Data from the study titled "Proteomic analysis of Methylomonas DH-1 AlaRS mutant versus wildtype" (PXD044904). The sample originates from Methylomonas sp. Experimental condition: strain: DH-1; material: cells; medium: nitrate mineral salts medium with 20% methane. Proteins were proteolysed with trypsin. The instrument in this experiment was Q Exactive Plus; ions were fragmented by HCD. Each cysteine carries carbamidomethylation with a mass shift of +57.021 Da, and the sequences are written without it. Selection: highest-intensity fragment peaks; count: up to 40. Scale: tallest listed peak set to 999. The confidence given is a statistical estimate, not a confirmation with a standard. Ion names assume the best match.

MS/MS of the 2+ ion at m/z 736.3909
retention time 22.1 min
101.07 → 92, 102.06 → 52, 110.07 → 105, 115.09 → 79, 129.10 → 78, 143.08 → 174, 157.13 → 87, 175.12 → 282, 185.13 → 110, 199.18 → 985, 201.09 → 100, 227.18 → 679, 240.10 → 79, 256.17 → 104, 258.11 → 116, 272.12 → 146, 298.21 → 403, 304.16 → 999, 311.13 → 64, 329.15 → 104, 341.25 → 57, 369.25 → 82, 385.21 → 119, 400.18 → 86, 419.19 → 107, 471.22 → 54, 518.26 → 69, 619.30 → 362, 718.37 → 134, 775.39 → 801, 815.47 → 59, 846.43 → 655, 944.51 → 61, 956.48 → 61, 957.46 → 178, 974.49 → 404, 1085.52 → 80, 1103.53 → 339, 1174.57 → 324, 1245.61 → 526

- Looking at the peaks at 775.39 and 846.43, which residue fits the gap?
  gap=71.04; residue=alanine (A); residue mass=71.04

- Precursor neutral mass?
  1470.767 Da = 2 × (m/z − 1.00728).

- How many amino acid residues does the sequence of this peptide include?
  Residues: 14.

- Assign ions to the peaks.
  {"101.07": "Q immonium", "102.06": "E immonium", "115.09": "int(AA-CO)", "143.08": "int(AA)", "157.13": "int(IA-CO)", "175.12": "y1+", "185.13": "int(IA)", "199.18": "a2+", "201.09": "int(AE)", "227.18": "b2+", "240.10": "int(EQ-H2O)", "256.17": "int(IAA)", "258.11": "int(EQ)", "272.12": "int(AAE)", "298.21": "b3+", "304.16": "y2+", "311.13": "int(AEQ-H2O)", "329.15": "int(AEQ)", "341.25": "a4+", "369.25": "b4+", "385.21": "int(IAAE)", "400.18": "int(AAEQ)", "419.19": "y3+", "518.26": "y4+", "619.30": "y5+", "718.37": "y6+", "775.39": "y7+", "846.43": "y8+", "956.48": "y9-H2O+", "957.46": "y9-NH3+", "974.49": "y9+", "1085.52": "y10-H2O+", "1103.53": "y10+", "1174.57": "y11+", "1245.61": "y12+"}

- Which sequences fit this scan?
  LIAAEQAGVTVDER
Probability correct: 99%